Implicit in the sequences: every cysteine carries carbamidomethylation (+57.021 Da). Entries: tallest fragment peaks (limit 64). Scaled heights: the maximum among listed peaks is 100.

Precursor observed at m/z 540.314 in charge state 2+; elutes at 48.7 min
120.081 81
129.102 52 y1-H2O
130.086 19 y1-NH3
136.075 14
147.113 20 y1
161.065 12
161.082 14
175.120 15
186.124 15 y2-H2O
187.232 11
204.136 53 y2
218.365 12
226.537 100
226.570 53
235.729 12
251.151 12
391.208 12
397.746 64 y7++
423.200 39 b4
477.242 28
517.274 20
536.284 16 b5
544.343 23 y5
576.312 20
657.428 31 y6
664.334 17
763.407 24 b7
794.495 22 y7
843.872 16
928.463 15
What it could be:
* DGIHIINIGK - 50%
* DGIHILNIGK - 50%
Leucine and isoleucine cannot be told apart here.
Precursor neutral mass: 1078.613 Da

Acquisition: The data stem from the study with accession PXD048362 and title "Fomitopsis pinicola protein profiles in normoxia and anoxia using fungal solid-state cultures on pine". The sample is from Fomitopsis pinicola. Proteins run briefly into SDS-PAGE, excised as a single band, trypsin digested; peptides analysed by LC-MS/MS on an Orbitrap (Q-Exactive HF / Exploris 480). Protease used: trypsin. These spectra were measured on Orbitrap Exploris 480.